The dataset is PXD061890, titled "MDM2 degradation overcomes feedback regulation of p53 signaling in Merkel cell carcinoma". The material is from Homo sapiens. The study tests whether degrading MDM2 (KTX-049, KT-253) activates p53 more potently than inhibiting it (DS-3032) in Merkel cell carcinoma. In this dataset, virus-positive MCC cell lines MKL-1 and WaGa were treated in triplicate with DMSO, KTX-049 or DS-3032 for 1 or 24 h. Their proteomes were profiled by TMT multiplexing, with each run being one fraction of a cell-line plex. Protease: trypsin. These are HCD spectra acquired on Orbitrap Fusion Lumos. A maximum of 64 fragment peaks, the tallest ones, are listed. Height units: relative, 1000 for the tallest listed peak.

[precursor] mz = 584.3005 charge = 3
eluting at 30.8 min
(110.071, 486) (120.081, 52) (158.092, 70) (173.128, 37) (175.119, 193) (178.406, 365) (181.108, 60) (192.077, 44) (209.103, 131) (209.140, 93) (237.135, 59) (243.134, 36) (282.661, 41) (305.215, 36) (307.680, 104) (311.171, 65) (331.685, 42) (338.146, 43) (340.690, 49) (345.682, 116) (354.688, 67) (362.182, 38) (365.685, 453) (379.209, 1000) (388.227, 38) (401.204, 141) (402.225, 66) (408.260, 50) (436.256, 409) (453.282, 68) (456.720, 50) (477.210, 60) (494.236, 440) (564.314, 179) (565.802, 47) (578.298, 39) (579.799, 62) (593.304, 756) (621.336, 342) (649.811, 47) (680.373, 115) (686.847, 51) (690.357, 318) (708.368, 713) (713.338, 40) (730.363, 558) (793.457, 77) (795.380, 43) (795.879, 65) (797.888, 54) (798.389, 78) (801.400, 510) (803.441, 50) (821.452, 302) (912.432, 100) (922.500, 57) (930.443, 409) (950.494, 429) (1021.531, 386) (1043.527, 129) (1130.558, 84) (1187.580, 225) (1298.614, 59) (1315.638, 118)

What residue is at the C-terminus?
The residue is arginine (R).

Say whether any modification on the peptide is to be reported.
Yes, it bears a TMTpro tag on the N-terminus and deamidation on N10.

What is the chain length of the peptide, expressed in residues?
Peptide length = 13 residues.

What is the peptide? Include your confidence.
[+304.2071]-MQGSLEAHVN[+0.9840]GFR
How sure: 99%

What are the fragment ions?
110.071 -> immonium H | 120.081 -> immonium F | 158.092 -> y1-NH3 | 175.119 -> y1 | 181.108 -> int. AH-CO | 209.103 -> int. AH | 209.140 -> int. HV-CO | 237.135 -> int. HV | 243.134 -> int. LE | 305.215 -> tag ion | 338.146 -> int. EAH | 362.182 -> y3-NH3 | 365.685 -> y6++ | 379.209 -> y3 | 401.204 -> y7++ | 408.260 -> a1 | 436.256 -> b1 | 456.720 -> y8-H2O++ | 477.210 -> y4-NH3 | 494.236 -> y4 | 564.314 -> b2 | 578.298 -> parent-H2O+++ | 579.799 -> b8++ | 593.304 -> y5 | 621.336 -> b3 | 649.811 -> y12-NH3++ | 680.373 -> a4 | 686.847 -> b10++ | 690.357 -> b4-H2O | 708.368 -> b4 | 713.338 -> y6-NH3 | 730.363 -> y6 | 793.457 -> a5 | 801.400 -> y7 | 803.441 -> b5-H2O | 821.452 -> b5 | 912.432 -> y8-H2O | 922.500 -> a6 | 930.443 -> y8 | 950.494 -> b6 | 1021.531 -> b7 | 1043.527 -> y9 | 1130.558 -> y10 | 1187.580 -> y11 | 1298.614 -> y12-NH3 | 1315.638 -> y12

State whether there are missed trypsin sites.
There are none.

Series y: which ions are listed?
y1, y3, y4, y5, y6, y7, y8, y9, y10, y11 and y12.

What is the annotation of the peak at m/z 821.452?
m/z 821.452, ion b5, the first 5 residues (MQGSL), charge 1+.

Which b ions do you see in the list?
b1, b2, b3, b4, b5, b6, b7, b8 and b10.